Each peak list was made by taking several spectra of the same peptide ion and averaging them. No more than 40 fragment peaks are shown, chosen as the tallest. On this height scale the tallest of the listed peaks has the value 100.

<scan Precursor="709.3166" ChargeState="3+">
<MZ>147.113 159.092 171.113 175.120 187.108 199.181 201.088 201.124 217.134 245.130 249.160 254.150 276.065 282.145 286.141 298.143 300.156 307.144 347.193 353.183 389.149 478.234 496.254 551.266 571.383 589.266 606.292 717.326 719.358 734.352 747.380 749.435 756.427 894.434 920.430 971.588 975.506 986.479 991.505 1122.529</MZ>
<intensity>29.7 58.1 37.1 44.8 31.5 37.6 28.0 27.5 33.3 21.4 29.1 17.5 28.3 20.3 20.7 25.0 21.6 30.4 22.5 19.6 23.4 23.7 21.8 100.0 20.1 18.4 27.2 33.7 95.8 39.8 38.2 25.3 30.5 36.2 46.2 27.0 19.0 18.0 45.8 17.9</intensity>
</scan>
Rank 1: AVDC[Carbamidomethyl]LAQMDTTWQQMAEK
Est. probability: 0.99
Other possibilities: none found
PTMs: carbamidomethylation on C4; Theoretical neutral mass: 2124.9278 Da; Bond coverage: 9 of 17; Protein match: Periplasmic alpha-amylase (malS, P25718); Position in protein: 534-551; Order not shown by the fragments: A1-V2, C4-D9, A16-E17
Fragment matches: 147.11 (y1); 159.09 (immonium W); 171.11 (b2); 286.14 (b3); 347.19 (y3); 389.15 (int(DC[Carbamidomethyl]L)); 478.23 (y4); 589.27 (y5-17); 606.29 (y5); 717.33 (y6-17); 734.35 (y6); 920.43 (y7); 1122.53 (y9)

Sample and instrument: The origin of the sample is Escherichia coli. Fragmentation | HCD.